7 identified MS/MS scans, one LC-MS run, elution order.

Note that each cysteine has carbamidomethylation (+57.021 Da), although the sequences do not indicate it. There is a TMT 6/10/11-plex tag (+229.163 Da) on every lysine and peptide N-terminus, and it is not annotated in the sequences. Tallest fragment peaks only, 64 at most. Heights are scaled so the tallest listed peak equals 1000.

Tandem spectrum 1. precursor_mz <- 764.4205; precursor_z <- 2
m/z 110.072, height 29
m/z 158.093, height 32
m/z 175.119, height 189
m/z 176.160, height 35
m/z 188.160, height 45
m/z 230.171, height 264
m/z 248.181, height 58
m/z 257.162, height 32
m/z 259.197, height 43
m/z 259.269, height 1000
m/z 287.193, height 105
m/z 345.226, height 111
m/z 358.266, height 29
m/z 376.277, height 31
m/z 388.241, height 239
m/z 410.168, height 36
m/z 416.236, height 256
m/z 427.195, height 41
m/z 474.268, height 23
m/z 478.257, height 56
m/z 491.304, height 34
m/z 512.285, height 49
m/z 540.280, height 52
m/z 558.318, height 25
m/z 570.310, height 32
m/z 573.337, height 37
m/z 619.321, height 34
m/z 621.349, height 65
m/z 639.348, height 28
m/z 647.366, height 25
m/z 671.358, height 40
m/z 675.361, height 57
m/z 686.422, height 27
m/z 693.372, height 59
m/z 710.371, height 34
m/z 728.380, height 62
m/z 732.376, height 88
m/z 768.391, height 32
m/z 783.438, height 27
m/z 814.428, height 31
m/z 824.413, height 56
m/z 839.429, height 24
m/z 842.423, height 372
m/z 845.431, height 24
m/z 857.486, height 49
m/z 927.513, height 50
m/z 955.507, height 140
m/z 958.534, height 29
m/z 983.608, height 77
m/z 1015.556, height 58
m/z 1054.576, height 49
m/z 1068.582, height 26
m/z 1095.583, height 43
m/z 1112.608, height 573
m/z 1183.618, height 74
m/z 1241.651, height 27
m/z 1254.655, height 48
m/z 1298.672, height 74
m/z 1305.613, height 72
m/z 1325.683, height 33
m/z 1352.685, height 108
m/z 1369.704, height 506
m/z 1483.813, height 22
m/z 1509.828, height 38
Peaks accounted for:
158.09 → y1-NH3
175.12 → y1
230.17 → whole tag
257.16 → y2-NH3
259.20 → a1
287.19 → b1
345.23 → y3
388.24 → a2
416.24 → b2
427.20 → int(PGTGN)
474.27 → y4
540.28 → int(PGTGNI)
570.31 → b4
573.34 → y5
671.36 → b5
686.42 → y6
710.37 → b6-H2O
728.38 → b6
783.44 → y7-NH3
814.43 → a7
824.41 → b7-H2O
842.42 → b7
857.49 → y8
927.51 → a8
955.51 → b8
958.53 → y9
1015.56 → y10
1054.58 → b9
1095.58 → y11-NH3
1112.61 → y11
1183.62 → b10
1241.65 → y12
1254.66 → b11
ID: GEPGTGNIVEAVR
Match confidence: 99%
Lower-ranked matches: -
Chemical formula: C62[13C]4H111N18[15N]O22
Explained intensity: 53%
Backbone bonds with an ion: 12 of 12
Source protein: Pyridoxal 5'-phosphate synthase subunit PdxS (pdxS, P37527)
Precursor neutral mass: 1526.826 Da

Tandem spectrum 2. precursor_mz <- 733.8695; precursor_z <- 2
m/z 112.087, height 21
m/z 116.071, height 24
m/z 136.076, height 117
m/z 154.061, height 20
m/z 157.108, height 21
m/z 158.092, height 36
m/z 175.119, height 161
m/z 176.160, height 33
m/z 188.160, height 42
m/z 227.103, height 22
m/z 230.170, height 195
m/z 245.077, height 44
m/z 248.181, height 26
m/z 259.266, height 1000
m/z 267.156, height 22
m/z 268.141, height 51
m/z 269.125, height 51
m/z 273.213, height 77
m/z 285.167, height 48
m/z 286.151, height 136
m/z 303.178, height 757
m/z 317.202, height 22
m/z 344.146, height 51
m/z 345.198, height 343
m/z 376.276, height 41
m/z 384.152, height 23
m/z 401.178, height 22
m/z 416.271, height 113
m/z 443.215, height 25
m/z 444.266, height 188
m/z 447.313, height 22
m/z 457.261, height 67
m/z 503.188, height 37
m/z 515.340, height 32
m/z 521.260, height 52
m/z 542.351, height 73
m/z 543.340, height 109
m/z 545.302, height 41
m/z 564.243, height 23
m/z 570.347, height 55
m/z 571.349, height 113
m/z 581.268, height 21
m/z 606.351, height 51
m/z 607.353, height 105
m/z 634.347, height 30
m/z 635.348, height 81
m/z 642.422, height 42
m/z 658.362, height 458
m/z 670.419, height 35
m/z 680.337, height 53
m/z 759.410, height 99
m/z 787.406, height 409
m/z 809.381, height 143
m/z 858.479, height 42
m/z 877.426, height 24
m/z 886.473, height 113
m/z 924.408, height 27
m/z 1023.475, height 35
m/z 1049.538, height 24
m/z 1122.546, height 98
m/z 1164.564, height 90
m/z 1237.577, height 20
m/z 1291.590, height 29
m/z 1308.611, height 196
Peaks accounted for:
112.09 → imm(R-NH3)
136.08 → imm(Y)
157.11 → y1-H2O
158.09 → y1-NH3
175.12 → y1
230.17 → whole tag
245.08 → int(DE)
285.17 → y2-H2O
286.15 → y2-NH3
303.18 → y2
317.20 → a1
344.15 → int(VDE)
345.20 → b1
401.18 → y3-NH3
416.27 → a2
443.22 → int(VVDE)
444.27 → b2
515.34 → a3
543.34 → b3
564.24 → y4-NH3
581.27 → y4
658.36 → b4
680.34 → y5
759.41 → a5
787.41 → b5
809.38 → y6
858.48 → a6
886.47 → b6
924.41 → y7
1023.48 → y8
1049.54 → b7
1122.55 → y9
1164.56 → b8
ID: DVVDEVYDQR
Match confidence: 99%
Lower-ranked matches: -
Chemical formula: C60[13C]4H100N15[15N]O23
Explained intensity: 62%
Backbone bonds with an ion: 9 of 9
Source protein: Transcription termination/antitermination protein NusA (nusA, P32727)
Precursor neutral mass: 1465.724 Da

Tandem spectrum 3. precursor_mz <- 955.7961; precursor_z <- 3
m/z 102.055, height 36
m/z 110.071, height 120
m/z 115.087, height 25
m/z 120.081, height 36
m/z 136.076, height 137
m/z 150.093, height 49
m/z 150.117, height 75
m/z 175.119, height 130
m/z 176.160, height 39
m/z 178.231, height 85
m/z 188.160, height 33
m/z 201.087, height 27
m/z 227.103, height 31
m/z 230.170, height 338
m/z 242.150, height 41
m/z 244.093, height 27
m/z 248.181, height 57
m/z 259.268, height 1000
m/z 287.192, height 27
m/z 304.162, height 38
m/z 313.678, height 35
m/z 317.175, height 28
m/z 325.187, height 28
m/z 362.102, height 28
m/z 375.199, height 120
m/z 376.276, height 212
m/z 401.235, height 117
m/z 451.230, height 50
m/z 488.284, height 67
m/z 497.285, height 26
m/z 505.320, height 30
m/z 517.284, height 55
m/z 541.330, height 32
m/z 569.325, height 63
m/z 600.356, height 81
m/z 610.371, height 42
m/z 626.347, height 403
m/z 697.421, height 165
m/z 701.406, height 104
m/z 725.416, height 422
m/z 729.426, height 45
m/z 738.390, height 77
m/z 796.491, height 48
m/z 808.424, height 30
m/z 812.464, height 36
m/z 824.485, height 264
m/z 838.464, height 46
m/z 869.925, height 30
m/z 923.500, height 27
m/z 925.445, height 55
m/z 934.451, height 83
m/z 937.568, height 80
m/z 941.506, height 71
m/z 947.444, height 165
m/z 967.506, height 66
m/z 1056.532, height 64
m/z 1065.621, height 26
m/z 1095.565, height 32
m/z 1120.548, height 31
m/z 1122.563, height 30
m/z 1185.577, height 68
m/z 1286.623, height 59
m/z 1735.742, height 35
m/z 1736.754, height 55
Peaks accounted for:
102.06 → imm(E)
136.08 → imm(Y)
175.12 → y1
230.17 → whole tag
287.19 → b1
304.16 → y2
325.19 → int(PAGV)
375.20 → y3
401.24 → b2
488.28 → y4
541.33 → a4
569.33 → b4
626.35 → b5
697.42 → a6
725.42 → b6
729.43 → y6
796.49 → a7
812.46 → y7-CH4SO
824.49 → b7
937.57 → b8
941.51 → y8-CH4SO
1056.53 → y9-CH4SO
1065.62 → b9
1185.58 → y10-CH4SO
1286.62 → y11-CH4SO
1736.75 → y15-CH4SO
ID: GNPAGVVLQGDDYTEDEM[Oxidation]QIIAER
Match confidence: 99%
Lower-ranked matches: -
Chemical formula: C118[13C]4H194N31[15N]O45S
Explained intensity: 49%
Backbone bonds with an ion: 13 of 23
Source protein: Uncharacterized isomerase YfhB (yfhB, O31570)
Precursor neutral mass: 2864.366 Da

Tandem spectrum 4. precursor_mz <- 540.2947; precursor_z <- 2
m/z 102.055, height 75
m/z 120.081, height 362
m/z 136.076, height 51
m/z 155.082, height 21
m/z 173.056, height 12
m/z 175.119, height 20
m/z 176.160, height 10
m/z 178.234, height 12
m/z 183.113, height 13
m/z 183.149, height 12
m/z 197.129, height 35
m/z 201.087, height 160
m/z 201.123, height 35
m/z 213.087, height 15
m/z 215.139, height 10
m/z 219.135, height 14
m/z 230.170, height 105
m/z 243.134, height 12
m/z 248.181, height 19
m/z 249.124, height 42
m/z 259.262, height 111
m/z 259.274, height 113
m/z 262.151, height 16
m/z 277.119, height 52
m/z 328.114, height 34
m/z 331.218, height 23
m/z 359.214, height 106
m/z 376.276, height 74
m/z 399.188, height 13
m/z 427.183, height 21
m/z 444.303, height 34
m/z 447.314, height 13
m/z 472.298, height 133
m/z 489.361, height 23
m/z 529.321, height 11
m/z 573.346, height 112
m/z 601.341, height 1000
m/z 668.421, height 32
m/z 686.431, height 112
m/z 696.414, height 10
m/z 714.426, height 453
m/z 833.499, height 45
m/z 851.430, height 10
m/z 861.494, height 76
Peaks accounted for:
102.06 → imm(E)
120.08 → imm(F)
201.09 → y2-H2O
215.14 → int(IE-CO)
230.17 → whole tag
243.13 → int(IE)
249.12 → int(FE-CO)
277.12 → int(FE)
331.22 → a1
359.21 → b1
444.30 → a2
472.30 → b2
573.35 → a3
601.34 → b3
686.43 → a4
696.41 → b4-H2O
714.43 → b4
833.50 → a5
861.49 → b5
ID: EIEIFEA
Match confidence: 85%
Lower-ranked matches: -
Chemical formula: C47[13C]4H79N8[15N]O16
Explained intensity: 80%
Backbone bonds with an ion: 5 of 6
Source protein: Large ribosomal subunit protein uL23 (rplW, P42924)
Precursor neutral mass: 1078.575 Da

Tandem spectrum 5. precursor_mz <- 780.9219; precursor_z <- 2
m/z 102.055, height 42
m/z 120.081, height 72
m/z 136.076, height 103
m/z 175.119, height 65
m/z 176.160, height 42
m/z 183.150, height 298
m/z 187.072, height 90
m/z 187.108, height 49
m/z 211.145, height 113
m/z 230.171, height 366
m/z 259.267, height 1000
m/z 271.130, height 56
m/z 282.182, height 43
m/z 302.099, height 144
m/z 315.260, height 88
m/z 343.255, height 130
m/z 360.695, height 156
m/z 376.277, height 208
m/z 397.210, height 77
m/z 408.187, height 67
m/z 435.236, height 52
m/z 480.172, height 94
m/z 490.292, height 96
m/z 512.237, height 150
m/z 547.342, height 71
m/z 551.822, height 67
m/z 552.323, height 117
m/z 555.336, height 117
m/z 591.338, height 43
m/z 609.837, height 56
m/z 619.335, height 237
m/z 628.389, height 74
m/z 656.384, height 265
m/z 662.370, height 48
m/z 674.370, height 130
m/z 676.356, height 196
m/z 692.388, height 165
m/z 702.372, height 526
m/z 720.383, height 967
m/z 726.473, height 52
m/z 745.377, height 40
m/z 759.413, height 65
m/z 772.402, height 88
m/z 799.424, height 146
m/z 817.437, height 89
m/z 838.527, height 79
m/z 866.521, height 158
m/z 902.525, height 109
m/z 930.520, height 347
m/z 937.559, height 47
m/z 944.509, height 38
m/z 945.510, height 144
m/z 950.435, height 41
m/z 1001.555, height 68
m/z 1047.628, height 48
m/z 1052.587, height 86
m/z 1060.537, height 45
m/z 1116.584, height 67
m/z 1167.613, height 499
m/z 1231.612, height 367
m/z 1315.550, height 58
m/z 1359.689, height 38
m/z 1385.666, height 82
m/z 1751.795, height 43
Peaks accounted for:
102.06 → imm(E)
230.17 → whole tag
282.18 → int(PIA)
302.10 → int(ADD)
315.26 → a1
343.26 → b1
397.21 → int(PIAD)
490.29 → b2
512.24 → int(PIADD)
555.34 → b3-CH4SO
591.34 → a3
619.34 → b3
656.38 → b4-CH4SO
692.39 → a4
702.37 → b4-H2O
720.38 → b4
799.42 → b5-H2O
817.44 → b5
866.52 → b6-CH4SO
902.53 → a6
930.52 → b6
937.56 → b7-CH4SO
1001.56 → b7
1052.59 → b8-CH4SO
1116.58 → b8
1167.61 → b9-CH4SO
1231.61 → b9
ID: IM[Oxidation]ETPIADDVVL
Match confidence: 99%
Lower-ranked matches: -
Chemical formula: C66[13C]4H118N13[15N]O23S
Explained intensity: 57%
Backbone bonds with an ion: 9 of 11
Source protein: L-asparaginase 1 (ansA, P26900)
Precursor neutral mass: 1559.829 Da

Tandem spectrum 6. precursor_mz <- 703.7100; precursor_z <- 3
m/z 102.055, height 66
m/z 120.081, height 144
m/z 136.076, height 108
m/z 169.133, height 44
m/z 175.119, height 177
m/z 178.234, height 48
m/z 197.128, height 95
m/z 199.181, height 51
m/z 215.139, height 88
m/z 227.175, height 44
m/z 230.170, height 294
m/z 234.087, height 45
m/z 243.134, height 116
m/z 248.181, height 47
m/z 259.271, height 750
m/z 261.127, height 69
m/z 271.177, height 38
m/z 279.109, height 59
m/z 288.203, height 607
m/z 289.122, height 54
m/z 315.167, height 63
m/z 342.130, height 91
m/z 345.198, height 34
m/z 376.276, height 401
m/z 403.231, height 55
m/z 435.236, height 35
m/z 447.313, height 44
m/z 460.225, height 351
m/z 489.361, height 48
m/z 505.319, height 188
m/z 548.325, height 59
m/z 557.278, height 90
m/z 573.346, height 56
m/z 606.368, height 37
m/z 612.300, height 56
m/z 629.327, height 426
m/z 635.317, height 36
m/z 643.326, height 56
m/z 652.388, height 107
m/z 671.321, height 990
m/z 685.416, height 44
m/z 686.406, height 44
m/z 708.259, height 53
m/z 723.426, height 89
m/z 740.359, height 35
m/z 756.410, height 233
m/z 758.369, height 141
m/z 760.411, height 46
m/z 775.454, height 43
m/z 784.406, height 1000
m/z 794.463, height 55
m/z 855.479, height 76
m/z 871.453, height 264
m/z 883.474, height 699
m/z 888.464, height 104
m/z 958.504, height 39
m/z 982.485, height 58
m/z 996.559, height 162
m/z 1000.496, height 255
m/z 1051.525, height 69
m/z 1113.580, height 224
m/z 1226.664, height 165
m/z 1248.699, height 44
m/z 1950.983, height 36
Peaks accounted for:
102.06 → imm(E)
175.12 → y1
199.18 → int(IL-CO)
215.14 → int(LE-CO)
227.18 → int(IL)
230.17 → whole tag
243.13 → int(LE)
271.18 → y2-NH3
288.20 → y2
315.17 → y5²⁺
342.13 → int(PED)
345.20 → b1
403.23 → y3
460.23 → b2
557.28 → b3
612.30 → y5-NH3
629.33 → y5
643.33 → a4
671.32 → b4
740.36 → y6-H2O
756.41 → a5
758.37 → y6
784.41 → b5
855.48 → a6
871.45 → y7
883.47 → b6
982.49 → y8-H2O
996.56 → b7
1000.50 → y8
1113.58 → y9
1226.66 → y10
ID: DDPNLVILEIEPEDIR
Match confidence: 99%
Lower-ranked matches: -
Chemical formula: C90[13C]4H154N21[15N]O32
Explained intensity: 69%
Backbone bonds with an ion: 14 of 15
Source protein: General stress protein 26 (ydaG, P80238)
Precursor neutral mass: 2108.108 Da

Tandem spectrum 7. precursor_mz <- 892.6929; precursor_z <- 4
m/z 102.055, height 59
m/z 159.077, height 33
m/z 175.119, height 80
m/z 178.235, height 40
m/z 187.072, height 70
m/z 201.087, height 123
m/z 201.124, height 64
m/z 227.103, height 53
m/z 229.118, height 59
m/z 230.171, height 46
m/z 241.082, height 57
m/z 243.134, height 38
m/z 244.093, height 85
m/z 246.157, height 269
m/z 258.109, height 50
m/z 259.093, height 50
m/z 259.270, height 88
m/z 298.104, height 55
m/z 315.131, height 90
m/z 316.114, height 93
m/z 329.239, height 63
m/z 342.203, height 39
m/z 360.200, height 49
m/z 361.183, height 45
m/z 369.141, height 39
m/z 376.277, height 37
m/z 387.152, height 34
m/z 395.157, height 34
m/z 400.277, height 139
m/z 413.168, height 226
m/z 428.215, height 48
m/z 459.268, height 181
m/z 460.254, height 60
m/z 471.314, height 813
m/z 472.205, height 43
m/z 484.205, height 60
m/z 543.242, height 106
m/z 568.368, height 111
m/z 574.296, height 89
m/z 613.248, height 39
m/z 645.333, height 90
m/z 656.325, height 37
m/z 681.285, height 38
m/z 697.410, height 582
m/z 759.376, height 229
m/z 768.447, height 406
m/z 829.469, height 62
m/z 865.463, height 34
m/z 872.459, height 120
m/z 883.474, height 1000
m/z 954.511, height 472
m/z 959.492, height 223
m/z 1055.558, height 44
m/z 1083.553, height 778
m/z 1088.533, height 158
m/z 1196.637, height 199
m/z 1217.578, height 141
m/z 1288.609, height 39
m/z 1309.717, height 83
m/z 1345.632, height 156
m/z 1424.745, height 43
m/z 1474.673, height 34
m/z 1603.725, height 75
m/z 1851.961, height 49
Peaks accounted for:
102.06 → imm(E)
159.08 → int(AD-CO)
175.12 → y1
187.07 → int(AD)
201.09 → int(EA)
201.12 → int(SL)
227.10 → int(PE)
229.12 → int(ID)
230.17 → whole tag
241.08 → int(EE-H2O)
243.13 → int(EL)
244.09 → int(DQ)
246.16 → y2
258.11 → int(ADA)
259.09 → int(EE)
298.10 → int(EAD-H2O)
315.13 → int(DQA)
316.11 → int(EAD)
329.24 → b1
342.20 → int(LID)
360.20 → y3
387.15 → int(EADA)
400.28 → b2
413.17 → int(PEAD)
428.22 → int(LDQA)
459.27 → y4
471.31 → b3
472.21 → int(DLDQ)
484.21 → int(PEADA)
568.37 → b4
574.30 → y5
613.25 → int(PEADAE)
645.33 → y6
697.41 → b5
759.38 → y7
768.45 → b6
865.46 → b7-H2O
872.46 → y8
883.47 → b7
954.51 → b8
959.49 → y9
1055.56 → a9
1083.55 → b9
1088.53 → y10
1196.64 → b10
1217.58 → y11
1288.61 → y12
1309.72 → b11
1345.63 → y13
1424.75 → b12
1474.67 → y14
1603.73 → y15
1851.96 → b16
ID: VAAPEADAELIDLDQAIEEGAEESLNADVNAR
Match confidence: 99%
Lower-ranked matches: -
Chemical formula: C147[13C]4H244N39[15N]O59
Explained intensity: 93%
Backbone bonds with an ion: 28 of 31
Source protein: Surfactin synthase subunit 1 (srfAA, P27206)
Precursor neutral mass: 3566.742 Da

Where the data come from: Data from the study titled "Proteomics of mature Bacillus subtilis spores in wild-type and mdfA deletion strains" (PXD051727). Species of origin: Bacillus subtilis PY79. Sample details: strain: PY79; material: mature spores; extract: high pH reversed-phase peptide fraction; fraction: 1. Proteins were proteolysed with trypsin. Note that the instrument was Orbitrap Fusion.